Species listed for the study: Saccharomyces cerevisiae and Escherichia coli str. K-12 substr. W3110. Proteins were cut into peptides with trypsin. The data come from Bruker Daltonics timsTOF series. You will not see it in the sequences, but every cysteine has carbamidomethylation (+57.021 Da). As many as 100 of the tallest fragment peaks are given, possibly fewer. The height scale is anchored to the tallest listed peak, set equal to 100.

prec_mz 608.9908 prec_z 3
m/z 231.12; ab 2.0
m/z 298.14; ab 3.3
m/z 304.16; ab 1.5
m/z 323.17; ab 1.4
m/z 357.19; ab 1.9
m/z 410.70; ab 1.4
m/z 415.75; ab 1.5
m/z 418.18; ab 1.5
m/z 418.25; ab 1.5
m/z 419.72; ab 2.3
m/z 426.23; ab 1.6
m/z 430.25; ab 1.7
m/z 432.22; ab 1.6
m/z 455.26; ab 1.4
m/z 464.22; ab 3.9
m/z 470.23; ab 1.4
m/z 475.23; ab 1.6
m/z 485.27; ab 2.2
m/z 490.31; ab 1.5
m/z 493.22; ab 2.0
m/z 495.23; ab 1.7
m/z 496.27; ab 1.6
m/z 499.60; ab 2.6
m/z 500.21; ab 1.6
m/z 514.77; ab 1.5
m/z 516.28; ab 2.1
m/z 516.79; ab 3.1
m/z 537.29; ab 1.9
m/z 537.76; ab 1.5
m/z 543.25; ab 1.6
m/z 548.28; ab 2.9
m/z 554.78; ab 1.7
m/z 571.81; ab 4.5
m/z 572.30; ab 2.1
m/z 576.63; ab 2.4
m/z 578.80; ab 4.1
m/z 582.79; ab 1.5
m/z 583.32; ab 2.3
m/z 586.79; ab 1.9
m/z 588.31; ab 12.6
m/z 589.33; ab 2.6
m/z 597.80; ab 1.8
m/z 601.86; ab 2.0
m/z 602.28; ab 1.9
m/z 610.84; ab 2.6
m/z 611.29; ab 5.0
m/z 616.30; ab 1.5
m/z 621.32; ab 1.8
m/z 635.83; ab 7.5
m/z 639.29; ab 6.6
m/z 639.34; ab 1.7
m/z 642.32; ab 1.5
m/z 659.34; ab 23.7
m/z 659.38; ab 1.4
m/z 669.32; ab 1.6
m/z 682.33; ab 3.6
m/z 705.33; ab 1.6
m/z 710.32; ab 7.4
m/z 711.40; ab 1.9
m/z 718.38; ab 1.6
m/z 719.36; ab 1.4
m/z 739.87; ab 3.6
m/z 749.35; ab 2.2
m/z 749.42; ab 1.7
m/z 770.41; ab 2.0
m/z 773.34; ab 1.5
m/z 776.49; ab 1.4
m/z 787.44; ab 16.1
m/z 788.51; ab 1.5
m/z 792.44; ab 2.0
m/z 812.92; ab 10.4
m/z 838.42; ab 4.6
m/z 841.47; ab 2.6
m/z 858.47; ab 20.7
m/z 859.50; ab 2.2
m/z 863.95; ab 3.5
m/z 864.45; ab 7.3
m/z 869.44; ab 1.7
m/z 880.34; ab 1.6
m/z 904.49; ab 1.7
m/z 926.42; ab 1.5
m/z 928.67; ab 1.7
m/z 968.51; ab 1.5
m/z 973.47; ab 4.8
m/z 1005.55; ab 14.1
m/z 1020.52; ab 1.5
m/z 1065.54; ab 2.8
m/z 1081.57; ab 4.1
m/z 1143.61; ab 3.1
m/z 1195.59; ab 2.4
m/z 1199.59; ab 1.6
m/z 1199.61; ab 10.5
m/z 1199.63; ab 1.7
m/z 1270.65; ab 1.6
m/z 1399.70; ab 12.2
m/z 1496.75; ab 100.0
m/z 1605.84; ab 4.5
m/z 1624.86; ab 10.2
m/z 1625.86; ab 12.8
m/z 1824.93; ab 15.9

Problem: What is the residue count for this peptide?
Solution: 18 residues long.

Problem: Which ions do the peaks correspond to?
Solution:
432.22,y4+
588.31,y6+ +GV
659.34,y7+ +A
787.44,y8+ +K
858.47,y9+ +A
1005.55,y10+ +F
571.81,y11++ +H
1199.63,y12+ +G
1270.65,y13+ +A
635.83,y13++
1399.70,y14+ +E
1496.75,y15+ +P
1624.86,y16+ +K
812.92,y16++
642.32,y7-NH3+
770.41,y8-NH3+
739.87,y15-H2O++
1020.52,b10-H2O+
639.34,b13-NH3++
298.14,int PEA
426.23,int KPEA
639.29,int PEAGHF
1625.86,y16+ M+1

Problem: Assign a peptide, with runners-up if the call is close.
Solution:
1. VTKPEAGHFAKAGVEAGR (very strong, 99%)